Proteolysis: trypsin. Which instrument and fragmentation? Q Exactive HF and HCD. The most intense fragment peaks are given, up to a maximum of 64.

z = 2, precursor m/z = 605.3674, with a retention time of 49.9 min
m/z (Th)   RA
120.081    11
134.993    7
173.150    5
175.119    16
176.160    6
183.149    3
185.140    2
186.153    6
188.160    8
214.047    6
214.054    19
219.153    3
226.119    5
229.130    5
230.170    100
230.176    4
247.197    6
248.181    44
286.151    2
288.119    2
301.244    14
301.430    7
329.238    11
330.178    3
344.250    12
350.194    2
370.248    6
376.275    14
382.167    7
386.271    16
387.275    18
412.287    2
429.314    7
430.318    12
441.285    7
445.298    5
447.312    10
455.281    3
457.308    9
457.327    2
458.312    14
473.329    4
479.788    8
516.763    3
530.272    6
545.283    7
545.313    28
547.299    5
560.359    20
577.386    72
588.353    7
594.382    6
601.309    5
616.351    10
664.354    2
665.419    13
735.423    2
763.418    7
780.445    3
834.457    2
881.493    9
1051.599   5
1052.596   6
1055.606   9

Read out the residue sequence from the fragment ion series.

Given a precursor m/z of 605.3674 and a charge of 2+, the neutral mass equals 1208.720 Da.

y ions read from the C-terminal end; the starting point is water plus a proton (19.018):
y1 376.275: +357.257 = K(+229.16)
y2 447.312: +71.037 = A
y3 594.382: +147.070 = F
y4 665.419: +71.037 = A
y5 780.445: +115.026 = D
y6 881.493: +101.048 = T
From the final y ion to the whole peptide (MH+): 328.23 = V with the terminal +229.16

b ladder, read from the N-terminal end, beginning with a proton (1.007):
b1 329.238: +328.231 = V with the terminal +229.16
b3 545.313: +216.075 = perhaps D + T, or E + S (order unknown)
b4 616.351: +71.038 = A
b5 763.418: +147.067 = F
b6 834.457: +71.039 = A
(MH+ - H2O) less the final b ion: 357.26 = K(+229.16)

The match is the peptide (tmt)-VTDAFAK(tmt). Its calculated mass is 1208.717 Da.

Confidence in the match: very strong, 99%
Fragment assignments: imm F 120.081, tag ion 230.170, internal TDA 288.119, a1 301.244, b1 329.238, y1 376.275, y2 447.312, b3 545.313, a4 588.353, y3 594.382, b4 616.351, y4 665.419, a5 735.423, b5 763.418, y5 780.445, b6 834.457, y6 881.493